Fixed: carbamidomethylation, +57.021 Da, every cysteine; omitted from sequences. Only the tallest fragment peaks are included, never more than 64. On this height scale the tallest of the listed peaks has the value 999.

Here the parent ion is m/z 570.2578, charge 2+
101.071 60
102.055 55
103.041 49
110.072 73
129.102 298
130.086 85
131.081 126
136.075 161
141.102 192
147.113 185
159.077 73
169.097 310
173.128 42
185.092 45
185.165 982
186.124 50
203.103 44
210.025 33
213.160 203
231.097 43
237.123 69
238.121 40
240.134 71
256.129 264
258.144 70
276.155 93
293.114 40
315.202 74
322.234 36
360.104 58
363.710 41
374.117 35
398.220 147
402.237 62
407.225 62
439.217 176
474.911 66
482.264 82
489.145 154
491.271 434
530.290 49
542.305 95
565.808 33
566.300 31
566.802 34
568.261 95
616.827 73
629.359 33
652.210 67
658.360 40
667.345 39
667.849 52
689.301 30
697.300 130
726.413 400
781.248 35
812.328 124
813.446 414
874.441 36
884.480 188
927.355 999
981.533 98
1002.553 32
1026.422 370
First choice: IVDDEEYEK (50%); else VIDDEEYEK (45%)
Observed mass: 1138.501 Da
Ions assigned, assuming the first: 102.06 immonium E, 129.10 y1-H2O, 130.09 y1-NH3, 136.08 immonium Y, 147.11 y1, 185.17 a2, 213.16 b2, 258.14 y2-H2O, 276.16 y2, 293.11 EY internal, 360.10 DDE internal, 374.12 DEE internal, 439.22 y3, 489.15 DDEE internal, 568.26 y4, 697.30 y5, 812.33 y6, 927.36 y7, 1026.42 y8
Likely co-fragmented peptide: SAPASPVQSPAK [z=2] - 159.08 b2, 256.13 b3, 315.20 y3, 530.29 y5, 629.36 y6, 726.41 y7, 813.45 y8, 884.48 y9, 981.53 y10

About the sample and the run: The sample derives from Homo sapiens. Sample conditions: material: brain; extract: sarkosyl-insoluble fraction; method: label-free LC-MS/MS, Q Exactive Plus. Digestion: trypsin. Which fragmentation method? HCD.